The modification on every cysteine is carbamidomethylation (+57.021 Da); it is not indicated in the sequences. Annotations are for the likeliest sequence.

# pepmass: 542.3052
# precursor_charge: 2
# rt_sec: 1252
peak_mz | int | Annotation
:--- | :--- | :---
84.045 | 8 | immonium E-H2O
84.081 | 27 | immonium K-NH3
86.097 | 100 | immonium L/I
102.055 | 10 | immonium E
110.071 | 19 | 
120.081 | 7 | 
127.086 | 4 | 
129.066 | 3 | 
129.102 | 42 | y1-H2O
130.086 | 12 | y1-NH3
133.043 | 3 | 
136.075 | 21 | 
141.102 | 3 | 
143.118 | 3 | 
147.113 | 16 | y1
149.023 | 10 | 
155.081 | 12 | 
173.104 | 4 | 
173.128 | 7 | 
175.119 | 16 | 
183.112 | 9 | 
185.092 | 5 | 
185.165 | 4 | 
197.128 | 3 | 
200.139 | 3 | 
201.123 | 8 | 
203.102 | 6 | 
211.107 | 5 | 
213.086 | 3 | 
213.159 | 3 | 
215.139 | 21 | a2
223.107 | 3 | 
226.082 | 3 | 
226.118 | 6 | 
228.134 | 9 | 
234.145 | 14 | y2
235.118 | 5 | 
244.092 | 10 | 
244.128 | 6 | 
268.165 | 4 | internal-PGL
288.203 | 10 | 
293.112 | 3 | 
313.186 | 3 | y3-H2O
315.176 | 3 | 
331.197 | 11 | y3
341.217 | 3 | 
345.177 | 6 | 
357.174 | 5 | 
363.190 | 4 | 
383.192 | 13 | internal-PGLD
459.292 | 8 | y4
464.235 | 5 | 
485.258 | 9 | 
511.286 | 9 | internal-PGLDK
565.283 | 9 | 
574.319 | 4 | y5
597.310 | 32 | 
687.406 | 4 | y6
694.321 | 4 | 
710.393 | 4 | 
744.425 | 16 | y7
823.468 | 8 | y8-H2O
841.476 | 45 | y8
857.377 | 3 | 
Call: LEPGLDKPSK
Est. probability: 99%
Other possibilities: none in contention
Mods: none
Monoisotopic mass: 1082.5972 Da
Precursor error: -1.2 ppm
Matched intensity: 55%
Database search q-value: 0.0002
Precursor neutral mass: 1082.596 Da
Probably co-isolated: LNYETTESK, charge 2, m/z 542.76; its peaks: 228.134 -> b2 | 363.190 -> y3 | 464.235 -> y4 | 565.283 -> y5 | 694.321 -> y6

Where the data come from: The sample originates from Schistosoma mansoni. Conditions of this sample: material: male posterior third (back end); time: adult, 45 days after mouse infection; sex: male. Enzymatic digestion was performed using trypsin.